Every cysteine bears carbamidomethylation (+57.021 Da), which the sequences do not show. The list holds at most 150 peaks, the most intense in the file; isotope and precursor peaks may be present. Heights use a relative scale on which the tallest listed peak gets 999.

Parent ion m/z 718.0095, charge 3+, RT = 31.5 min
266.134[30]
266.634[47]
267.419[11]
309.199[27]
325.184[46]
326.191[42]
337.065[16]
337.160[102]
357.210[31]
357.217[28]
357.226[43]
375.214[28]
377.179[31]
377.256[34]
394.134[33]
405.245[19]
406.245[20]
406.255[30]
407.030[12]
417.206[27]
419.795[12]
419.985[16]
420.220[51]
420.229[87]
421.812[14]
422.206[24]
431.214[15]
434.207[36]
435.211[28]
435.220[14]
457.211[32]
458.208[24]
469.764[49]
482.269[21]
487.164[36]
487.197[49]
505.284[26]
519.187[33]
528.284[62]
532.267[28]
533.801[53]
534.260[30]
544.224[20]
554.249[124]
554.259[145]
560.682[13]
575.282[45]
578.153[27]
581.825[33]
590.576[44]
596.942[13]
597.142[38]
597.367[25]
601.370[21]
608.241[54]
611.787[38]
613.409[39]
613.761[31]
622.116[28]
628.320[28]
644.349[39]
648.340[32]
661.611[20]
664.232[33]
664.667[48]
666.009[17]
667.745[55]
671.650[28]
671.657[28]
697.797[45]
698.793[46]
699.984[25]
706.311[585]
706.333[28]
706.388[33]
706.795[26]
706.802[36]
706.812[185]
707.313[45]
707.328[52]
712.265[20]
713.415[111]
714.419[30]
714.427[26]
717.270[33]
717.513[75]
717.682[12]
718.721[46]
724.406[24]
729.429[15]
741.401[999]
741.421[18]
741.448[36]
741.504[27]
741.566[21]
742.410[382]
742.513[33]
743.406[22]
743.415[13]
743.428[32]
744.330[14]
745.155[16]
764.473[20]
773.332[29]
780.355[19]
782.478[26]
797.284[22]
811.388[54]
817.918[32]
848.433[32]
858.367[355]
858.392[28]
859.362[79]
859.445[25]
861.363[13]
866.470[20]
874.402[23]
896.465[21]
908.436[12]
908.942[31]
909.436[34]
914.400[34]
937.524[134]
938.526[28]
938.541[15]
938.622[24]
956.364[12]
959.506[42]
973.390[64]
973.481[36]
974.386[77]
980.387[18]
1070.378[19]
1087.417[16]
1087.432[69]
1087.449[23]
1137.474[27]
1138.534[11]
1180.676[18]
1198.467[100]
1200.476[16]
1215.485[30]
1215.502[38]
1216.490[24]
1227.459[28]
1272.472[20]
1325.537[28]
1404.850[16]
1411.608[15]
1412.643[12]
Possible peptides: {"HAQPPPIPVQNDPELY(ph)EK": "99%"}
PTMs: phosphorylation on Y16 | Elemental formula: C94H143N24O32P | Monoisotopic mass: 2151.0038 Da | Precursor mass error: +1.3 ppm | Backbone bonds with an ion: 10 of 17 | Protein: SR-related and CTD-associated factor 8 (SCAF8, Q9UPN6) | Position in protein: 1222-1239 | Taxon: Homo sapiens | Observed mass: 2151.007 Da | Residues whose order the peaks leave open: H1-Q3, P8-V9, P13-L15, Y16-K18
Peak identities:
| m/z | ion |
|---|---|
| 519.187 | y3 +Y(ph)EK |
| 858.367 | y6 +PEL |
| 973.390 | y7 +D |
| 487.197 | y7(2+) |
| 1087.432 | y8 +N |
| 544.224 | y8(2+) |
| 1215.485 | y9 +Q |
| 608.241 | y9(2+) |
| 1411.608 | y11 +PV |
| 706.311 | y11(2+) |
| 811.388 | y13(2+) +PI |
| 908.436 | y15(2+) +PP |
| 337.160 | b3 +HAQ |
| 434.207 | b4 +P |
| 266.134 | b5(2+) +P |
| 628.320 | b6 +P |
| 741.401 | b7 +I |
| 937.524 | b9 +PV |
| 956.364 | y7-NH3 |
| 1198.467 | y9-NH3 |
| 697.797 | y11-NH3(2+) |
| 325.184 | int(PVQ) |
| 420.220 | int(QPPP) |
| 554.259 | int(PVQND) |
| 601.370 | int(PPPIPV) |
| 938.526 | b9+i |
| 974.386 | y7+i |
| 1216.490 | y9+i |

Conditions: The sample was prepared from Homo sapiens. Sample conditions: strain: HEK293T; material: cell lysate; extract: TiO2 phosphopeptide enrichment. Digestion enzyme: trypsin.